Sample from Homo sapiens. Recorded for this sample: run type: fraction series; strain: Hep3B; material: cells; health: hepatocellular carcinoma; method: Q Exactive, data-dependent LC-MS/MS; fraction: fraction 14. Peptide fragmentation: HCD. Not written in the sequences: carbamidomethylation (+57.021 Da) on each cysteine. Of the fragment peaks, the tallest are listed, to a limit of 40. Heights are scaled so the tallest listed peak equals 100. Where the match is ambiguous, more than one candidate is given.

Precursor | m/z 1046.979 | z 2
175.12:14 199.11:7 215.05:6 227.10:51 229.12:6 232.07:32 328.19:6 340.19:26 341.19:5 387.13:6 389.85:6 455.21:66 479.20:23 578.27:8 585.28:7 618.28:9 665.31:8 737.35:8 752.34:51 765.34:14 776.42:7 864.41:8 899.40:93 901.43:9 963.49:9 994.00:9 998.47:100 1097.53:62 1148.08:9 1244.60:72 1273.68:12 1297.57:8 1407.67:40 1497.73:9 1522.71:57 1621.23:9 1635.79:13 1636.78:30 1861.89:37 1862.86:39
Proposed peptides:
#1 ACPELDYFVVFSSVSCGR (0.99)
Calculated mass: 2091.9394 Da
Explained intensity: 80%
Backbone bonds with an ion: 13 of 17
Species: Homo sapiens
Precursor neutral mass: 2091.943 Da
Annotated peaks: y1+ = 175.12, int(PE-CO) = 199.11, int(PE) = 227.10, int(LD) = 229.12, b2+ = 232.07, int(PEL) = 340.19, int(CPE) = 387.13, int(PELD) = 455.21, y4+ = 479.20, y5+ = 578.27, int(PELDY) = 618.28, y6+ = 665.31, y7+ = 752.34, int(PELDYF) = 765.34, y8+ = 899.40, y9+ = 998.47, y10+ = 1097.53, y11+ = 1244.60, y12+ = 1407.67, y13+ = 1522.71, y14+ = 1635.79, y16+ = 1861.89